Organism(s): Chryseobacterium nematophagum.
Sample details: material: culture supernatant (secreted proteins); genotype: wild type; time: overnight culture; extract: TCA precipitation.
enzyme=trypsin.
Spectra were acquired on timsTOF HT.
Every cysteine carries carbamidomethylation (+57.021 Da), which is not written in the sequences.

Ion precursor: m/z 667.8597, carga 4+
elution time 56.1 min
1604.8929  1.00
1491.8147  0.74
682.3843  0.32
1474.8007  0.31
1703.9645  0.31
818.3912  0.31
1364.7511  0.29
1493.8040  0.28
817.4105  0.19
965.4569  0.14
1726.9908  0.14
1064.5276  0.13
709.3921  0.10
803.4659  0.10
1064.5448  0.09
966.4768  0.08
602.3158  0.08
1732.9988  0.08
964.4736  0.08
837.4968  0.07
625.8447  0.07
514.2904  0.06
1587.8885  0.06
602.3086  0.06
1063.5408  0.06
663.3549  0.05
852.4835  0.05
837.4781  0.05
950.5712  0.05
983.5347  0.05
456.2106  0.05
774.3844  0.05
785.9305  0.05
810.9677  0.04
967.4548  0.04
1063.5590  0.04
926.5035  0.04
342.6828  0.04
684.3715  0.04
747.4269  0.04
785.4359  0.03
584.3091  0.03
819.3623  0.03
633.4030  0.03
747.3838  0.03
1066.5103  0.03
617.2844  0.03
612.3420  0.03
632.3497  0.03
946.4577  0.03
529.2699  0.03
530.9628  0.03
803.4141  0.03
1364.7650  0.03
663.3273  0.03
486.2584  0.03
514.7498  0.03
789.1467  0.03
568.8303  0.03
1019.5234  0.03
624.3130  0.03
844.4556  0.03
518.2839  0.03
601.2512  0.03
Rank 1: KAVN[Deamidated]TSTDFVIQLDNAIKNSYVVK (confidence 0.65) or KAVNTSTDFVIQLDNAIKNSYVVK isolated at M+1 (confidence 0.15)
Precursor neutral mass: 2667.410 Da
Assigned peaks (best match): 709.3921 is y6; 837.4781 is y7; 950.5712 is y8; 625.8447 is y11^2+; 682.3843 is y12^2+; 1491.8147 is y13; 1604.8929 is y14; 1703.9645 is y15; 852.4835 is y15^2+; 983.5347 is y17^2+; 602.3158 is b6; 818.3912 is b8; 965.4569 is b9; 1064.5276 is b10; 1474.8007 is y13-17; 1587.8885 is y14-17; 584.3091 is b6-18; 663.3549 is precursor-18^4+